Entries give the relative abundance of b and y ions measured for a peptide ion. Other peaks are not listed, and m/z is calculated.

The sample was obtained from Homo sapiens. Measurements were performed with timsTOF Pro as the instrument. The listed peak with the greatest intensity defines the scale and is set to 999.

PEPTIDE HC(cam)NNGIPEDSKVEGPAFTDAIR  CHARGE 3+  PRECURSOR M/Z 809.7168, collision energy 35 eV
298.097 547 b2
359.240 243 y3
474.267 310 y4
526.183 119 b4
575.315 56 y5
583.204 423 b5
588.306 372 y11 2+
652.354 119 y12 2+
676.307 277 b12 2+
695.870 254 y13 2+
696.288 999 b6
740.828 514 b13 2+
769.339 469 b14 2+
793.420 119 y7
866.431 519 y16 2+
890.473 350 y8
922.384 113 b8
947.495 451 y9
1037.411 226 b9
1065.527 141 y20 2+
1070.474 288 b20 2+
1076.537 333 y10
1145.542 378 y21 2+
1175.605 254 y11
1480.649 56 b13

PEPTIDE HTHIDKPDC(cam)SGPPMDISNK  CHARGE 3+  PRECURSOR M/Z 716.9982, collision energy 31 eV
239.114 685 b2
348.188 302 y3
376.173 116 b3
415.219 441 b7 2+
451.226 674 y8 2+
461.272 244 y4
472.733 779 b8 2+
489.257 639 b4
552.748 523 b9 2+
596.264 871 b10 2+
603.268 441 y11 2+
604.284 267 b5
624.775 593 b11 2+
660.782 500 y12 2+
673.301 453 b12 2+
709.308 279 y13 2+
732.379 232 b6
787.348 604 b14 2+
804.392 128 y7
844.861 546 b15 2+
901.403 302 b16 2+
901.445 407 y8
944.919 604 b17 2+
955.940 999 y17 2+
958.466 279 y9
1006.464 906 y18 2+
1045.498 511 y10
1191.521 267 b10
1248.543 128 b11
1417.609 453 y13

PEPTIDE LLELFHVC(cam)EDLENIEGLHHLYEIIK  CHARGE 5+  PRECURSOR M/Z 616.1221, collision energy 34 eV
227.175 118 b2
260.197 905 y2
373.281 999 y3
502.324 552 y4
571.289 611 b9 2+
611.851 658 y10 2+
676.372 964 y11 2+
753.429 282 b6
778.471 282 y6
789.936 999 y13 2+
915.530 740 y7
1012.528 447 b8
1052.589 129 y8

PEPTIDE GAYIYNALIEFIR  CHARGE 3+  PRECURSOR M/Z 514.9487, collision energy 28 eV
288.203 215 y2
292.129 301 b3
435.271 551 y3
564.314 999 y4
568.277 344 b5
677.398 732 y5
682.320 370 b6
753.357 207 b7
790.482 388 y6
861.519 86 y7
866.441 293 b8
975.562 190 y8

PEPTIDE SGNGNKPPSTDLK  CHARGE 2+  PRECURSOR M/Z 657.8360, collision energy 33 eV
260.197 359 y2
316.125 188 b4
375.224 606 y3
430.168 999 b5
476.271 213 y4
558.263 111 b6
563.304 111 y5
655.316 239 b7
660.356 222 y6
757.409 658 y7
885.504 94 y8
999.547 341 y9
1055.475 512 b11
1056.568 85 y10
1168.559 196 b12
1170.611 580 y11